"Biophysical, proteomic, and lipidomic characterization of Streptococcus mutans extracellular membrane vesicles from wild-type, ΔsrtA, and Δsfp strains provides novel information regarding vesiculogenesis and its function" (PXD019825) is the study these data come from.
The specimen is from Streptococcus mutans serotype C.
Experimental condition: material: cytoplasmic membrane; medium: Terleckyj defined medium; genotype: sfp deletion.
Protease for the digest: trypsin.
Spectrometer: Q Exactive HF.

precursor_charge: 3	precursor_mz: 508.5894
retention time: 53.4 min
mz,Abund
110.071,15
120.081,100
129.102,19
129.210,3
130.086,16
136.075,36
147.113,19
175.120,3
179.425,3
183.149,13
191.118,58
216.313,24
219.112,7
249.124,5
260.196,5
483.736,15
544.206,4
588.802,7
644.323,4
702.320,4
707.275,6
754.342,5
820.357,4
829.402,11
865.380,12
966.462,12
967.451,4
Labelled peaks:
- 147.113: y1
- 260.196: y2
- 829.402: y7
- 966.462: y8
- 483.736: y8(2+)
- 588.802: y10(2+)
- 219.112: b2
- 129.102: y1-H2O
- 130.086: y1-NH3
- 644.323: y11-H2O(2+)
- 191.118: a2
- 110.071: immonium H
- 120.081: immonium F
- 136.075: immonium Y
Plausible peptides:
  AFEPIHGDAYYIK (very high)
Mods: none; Molecular formula: C73H102N16O20; Calculated mass: 1522.7456 Da; Cleavages seen: 6 of 12; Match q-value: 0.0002; Neutral mass: 1522.746 Da; Residues the ladder does not order: A1-F2, P4-I5, G7-Y11